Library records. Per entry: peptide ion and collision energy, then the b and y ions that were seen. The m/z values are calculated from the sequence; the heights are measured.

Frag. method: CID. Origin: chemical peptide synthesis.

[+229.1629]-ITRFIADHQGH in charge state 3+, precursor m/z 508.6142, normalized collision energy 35
156.077=90 [y1]
213.098=70 [y2]
300.705=30 [b3(2+)]
341.157=50 [y3]
343.254=20 [b1]
374.239=20 [b4(2+)]
430.781=50 [b5(2+)]
444.302=30 [b2]
462.720=230 [y8(2+)]
466.300=40 [b6(2+)]
478.216=260 [y4]
523.813=899 [b7(2+)]
591.294=30 [y10(2+)]
592.343=470 [b8(2+)]
593.243=70 [y5]
600.403=40 [b3]
656.372=460 [b9(2+)]
664.280=30 [y6]
684.883=999 [b10(2+)]
777.364=10 [y7]
860.556=20 [b5]
1046.620=30 [b7]

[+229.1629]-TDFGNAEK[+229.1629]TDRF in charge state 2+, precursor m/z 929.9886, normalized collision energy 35
322.187=260 [y2]
331.218=50 [b1]
437.214=20 [y3]
446.245=420 [b2]
538.262=30 [y4]
548.303=10 [y7(2+)]
593.313=70 [b3]
605.325=30 [y8(2+)]
633.836=110 [y9(2+)]
650.335=60 [b4]
661.361=20 [b8(2+)]
707.370=999 [y10(2+)]
711.885=10 [b9(2+)]
764.378=170 [b5]
769.399=330 [b10(2+)]
835.415=110 [b6]
847.449=649 [b11(2+)]
895.520=330 [y5]
964.457=240 [b7]
1024.562=60 [y6]
1095.600=80 [y7]
1209.642=30 [y8]
1266.664=150 [y9]
1321.715=40 [b8]
1413.732=470 [y10]
1422.763=10 [b9]
1528.759=80 [y11]
1537.790=519 [b10]

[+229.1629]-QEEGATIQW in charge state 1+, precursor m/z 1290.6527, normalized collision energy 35
487.271=110 [b2]
616.314=200 [b3]
673.335=150 [b4]
744.373=310 [b5]
845.420=500 [b6]
958.504=549 [b7]
1086.563=999 [b8]

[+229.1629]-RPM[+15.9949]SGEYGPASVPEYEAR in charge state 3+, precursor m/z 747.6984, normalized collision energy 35
246.156=125 [y2]
382.682=83 [y6(2+)]
452.231=83 [b6(2+)]
533.763=42 [b7(2+)]
538.262=166 [y4]
559.777=83 [y10(2+)]
562.274=125 [b8(2+)]
610.800=42 [b9(2+)]
646.319=250 [b10(2+)]
667.305=83 [y5]
689.835=375 [b11(2+)]
739.369=250 [b12(2+)]
764.357=999 [y6]
852.417=166 [b14(2+)]
863.426=125 [y7]
903.456=42 [b6]
950.458=208 [y8]
998.470=416 [b16(2+)]
1021.495=83 [y9]
1033.988=42 [b17(2+)]
1066.519=42 [b7]
1118.548=125 [y10]
1123.540=83 [b8]
1175.569=83 [y11]
1338.632=83 [y12]
1477.731=42 [b12]

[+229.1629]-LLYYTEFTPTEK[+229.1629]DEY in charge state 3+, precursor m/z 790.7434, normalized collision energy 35
311.124=29 [y2]
343.254=59 [b1]
426.151=44 [y3]
456.338=73 [b2]
456.729=44 [y5(2+)]
507.253=118 [y6(2+)]
555.779=999 [y7(2+)]
606.303=338 [y8(2+)]
619.402=103 [b3]
679.838=176 [y9(2+)]
744.359=103 [y10(2+)]
782.465=191 [b4]
783.409=147 [y4]
876.414=29 [y12(2+)]
883.513=191 [b5]
912.451=118 [y5]
957.946=59 [y13(2+)]
973.040=676 [b12(2+)]
1012.555=573 [b6]
1013.499=382 [y6]
1014.488=147 [y14(2+)]
1030.553=367 [b13(2+)]
1095.075=191 [b14(2+)]
1110.552=778 [y7]
1159.624=191 [b7]
1211.599=88 [y8]
1260.671=441 [b8]
1358.668=29 [y9]

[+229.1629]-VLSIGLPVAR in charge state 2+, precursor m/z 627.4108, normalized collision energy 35
246.156=10 [y2]
329.239=390 [b1]
442.277=410 [y4]
529.355=240 [b3]
555.361=50 [y5]
612.383=290 [y6]
642.439=100 [b4]
699.460=350 [b5]
725.467=160 [y7]
812.499=999 [y8]
909.597=20 [b7]
925.583=699 [y9]
1008.665=100 [b8]
1079.703=100 [b9]

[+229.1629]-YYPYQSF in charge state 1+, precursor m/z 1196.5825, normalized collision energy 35
381.177=10 [y3]
393.234=250 [b1]
556.297=959 [b2]
641.293=160 [y5]
653.350=50 [b3]
804.356=370 [y6]
816.413=260 [b4]
944.472=999 [b5]
1031.504=869 [b6]

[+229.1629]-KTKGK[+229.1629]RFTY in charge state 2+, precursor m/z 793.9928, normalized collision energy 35
358.265=30 [b1]
430.197=20 [y3]
459.313=10 [b2]
472.282=10 [y5(2+)]
500.793=10 [y6(2+)]
501.347=20 [b5(2+)]
564.840=10 [y7(2+)]
579.398=539 [b6(2+)]
586.298=999 [y4]
587.408=220 [b3]
615.364=10 [y8(2+)]
644.429=120 [b4]
703.456=20 [b8(2+)]
943.556=10 [y5]
1000.578=60 [y6]
1001.687=619 [b5]
1128.673=20 [y7]
1157.788=30 [b6]
1229.720=60 [y8]

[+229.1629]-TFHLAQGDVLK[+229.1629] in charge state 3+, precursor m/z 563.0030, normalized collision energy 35
294.718=50 [y3(2+)]
308.176=330 [b3(2+)]
331.218=10 [b1]
364.718=310 [b4(2+)]
376.276=549 [y1]
400.237=470 [b5(2+)]
444.771=50 [y6(2+)]
464.266=450 [b6(2+)]
478.286=120 [b2]
480.290=40 [y7(2+)]
489.360=969 [y2]
492.777=330 [b7(2+)]
536.832=30 [y8(2+)]
550.290=999 [b8(2+)]
588.428=370 [y3]
599.825=749 [b9(2+)]
615.345=400 [b3]
656.367=400 [b10(2+)]
703.455=210 [y4]
728.429=200 [b4]
760.477=509 [y5]
799.466=250 [b5]
888.535=160 [y6]
959.572=90 [y7]

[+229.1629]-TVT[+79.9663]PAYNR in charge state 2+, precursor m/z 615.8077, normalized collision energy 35
175.119=90 [y1]
289.162=300 [y2]
310.661=20 [y5(2+)]
331.218=150 [b1]
401.168=130 [y6(2+)]
430.286=260 [b2]
452.225=360 [y3]
523.262=90 [y4]
620.315=999 [y5]
708.353=60 [b4]
779.390=310 [b5]
801.329=50 [y6]
900.398=70 [y7]
942.453=260 [b6]
1056.496=160 [b7]

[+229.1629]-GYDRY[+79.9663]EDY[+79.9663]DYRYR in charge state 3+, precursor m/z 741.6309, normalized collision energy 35
247.645=30 [y3(2+)]
287.192=40 [b1]
329.177=360 [y4(2+)]
338.182=90 [y2]
361.195=80 [b4(2+)]
386.690=30 [y5(2+)]
450.255=50 [b2]
482.710=50 [b5(2+)]
494.283=60 [y3]
508.205=140 [y6(2+)]
547.231=230 [b6(2+)]
565.282=639 [b3]
604.745=999 [b7(2+)]
630.240=40 [y8(2+)]
657.347=929 [y4]
721.383=559 [b4]
726.260=250 [b8(2+)]
772.374=60 [y5]
783.773=819 [b9(2+)]
829.805=370 [y10(2+)]
865.305=80 [b10(2+)]
887.319=50 [y11(2+)]
943.355=100 [b11(2+)]
964.413=20 [b5]
968.851=30 [y12(2+)]
1015.403=390 [y6]
1024.887=110 [b12(2+)]
1093.455=40 [b6]
1130.430=60 [y7]
1208.482=70 [b7]
1259.473=20 [y8]
1451.512=10 [b8]
1566.539=70 [b9]

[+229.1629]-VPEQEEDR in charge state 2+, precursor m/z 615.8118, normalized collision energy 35
175.119=50 [y1]
290.146=170 [y2]
329.239=420 [b1]
419.188=100 [y3]
426.291=10 [b2]
451.696=20 [y7(2+)]
548.231=10 [y4]
555.334=170 [b3]
676.290=110 [y5]
683.393=50 [b4]
812.435=130 [b5]
902.385=999 [y7]
941.478=290 [b6]
1056.505=290 [b7]